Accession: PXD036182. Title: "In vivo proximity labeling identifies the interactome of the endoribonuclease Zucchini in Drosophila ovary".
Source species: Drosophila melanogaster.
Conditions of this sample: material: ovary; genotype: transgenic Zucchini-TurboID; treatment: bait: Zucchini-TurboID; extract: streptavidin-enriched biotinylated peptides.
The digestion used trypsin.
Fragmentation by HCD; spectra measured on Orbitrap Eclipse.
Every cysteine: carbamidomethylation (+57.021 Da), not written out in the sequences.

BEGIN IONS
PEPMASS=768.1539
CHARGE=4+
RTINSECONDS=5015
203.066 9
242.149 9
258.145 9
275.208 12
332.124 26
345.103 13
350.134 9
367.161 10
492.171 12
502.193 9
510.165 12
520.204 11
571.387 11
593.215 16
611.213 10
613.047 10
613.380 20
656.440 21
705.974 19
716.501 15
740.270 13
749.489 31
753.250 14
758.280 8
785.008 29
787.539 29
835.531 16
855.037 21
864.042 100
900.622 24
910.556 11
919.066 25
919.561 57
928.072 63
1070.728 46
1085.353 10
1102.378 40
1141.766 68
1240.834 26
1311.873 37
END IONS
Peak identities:
203.066 b_2
242.149 internal-IQ
258.145 internal-ASV
275.208 y_2
332.124 b_3-H2O
345.103 internal-NDD
350.134 b_3
492.171 internal-FNDD
510.165 b_4
571.387 y_11 2+
611.213 b_5
656.440 y_13 2+
705.974 y_14 2+
716.501 y_6
740.270 b_6-H2O
749.489 y_15 2+
758.280 b_6
785.008 y_16 2+
787.539 y_7
835.531 y_17 2+
855.037 y_18-H2O 2+
864.042 y_18 2+
900.622 y_8
919.066 y_19-H2O 2+
919.561 y_19-NH3 2+
928.072 y_19 2+
1070.728 y_10
1085.353 b_9-NH3
1102.378 b_9
1141.766 y_11
1240.834 y_12
1311.873 y_13
Ranking:
* DSFCTFNDDIQGTASVAVAGLLASLKIKK (confidence 0.99)
Modifications: only the fixed ones
Elemental formula: C135H221N35O44S
Monoisotopic mass: 3068.5852 Da
Precursor mass error: +0.4 ppm
Backbone bonds with an ion: 20 of 28
Order not shown by the fragments: D1-S2, N7-D9, G20-L21, S24-I27